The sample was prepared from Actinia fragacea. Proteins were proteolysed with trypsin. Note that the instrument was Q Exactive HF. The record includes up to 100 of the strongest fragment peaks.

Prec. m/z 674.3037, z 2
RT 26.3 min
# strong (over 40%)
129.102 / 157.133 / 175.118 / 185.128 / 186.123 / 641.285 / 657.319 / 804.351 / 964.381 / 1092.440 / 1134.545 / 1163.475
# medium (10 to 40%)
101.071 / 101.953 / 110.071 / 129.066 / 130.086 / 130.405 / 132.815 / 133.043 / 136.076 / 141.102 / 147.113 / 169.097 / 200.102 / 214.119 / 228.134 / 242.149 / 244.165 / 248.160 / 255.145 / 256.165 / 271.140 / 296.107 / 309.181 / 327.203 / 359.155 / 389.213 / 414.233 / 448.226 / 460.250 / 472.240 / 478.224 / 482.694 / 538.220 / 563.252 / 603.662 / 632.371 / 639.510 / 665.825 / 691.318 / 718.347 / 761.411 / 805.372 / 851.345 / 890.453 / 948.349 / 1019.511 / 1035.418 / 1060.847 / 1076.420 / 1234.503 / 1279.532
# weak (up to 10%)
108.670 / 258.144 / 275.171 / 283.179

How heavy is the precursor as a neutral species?
Taking the proton mass 1.00728 off the m/z and then multiplying by 2 gives 1346.593 Da.

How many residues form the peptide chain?
Residue count: 12.

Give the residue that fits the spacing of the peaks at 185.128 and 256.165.
Measured gap 71.037 versus residue mass 71.037: a match to alanine (A).

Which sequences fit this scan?
1) IAAGAC(cam)YYSSER	0.99

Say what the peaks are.
1092.440 (y9); 1163.475 (y10); 185.128 (b2); 964.381 (y7); 157.133 (a2); 804.351 (y6); 175.118 (y1); 641.285 (y5); 1234.503 (y11); 482.694 (y7++); 478.224 (y4); 1035.418 (y8); 133.043 (C(cam) immonium); 200.102 (int(AAG)); 136.076 (Y immonium); 271.140 (int(AAGA)); 129.066 (int(AG)); 256.165 (b3); 101.071 (int(AG-CO))
Probable co-eluting peptide: AAIQNC(cam)QDSWR [z=2] - 448.226 (y3); 563.252 (y4); 691.318 (y5); 851.345 (y6)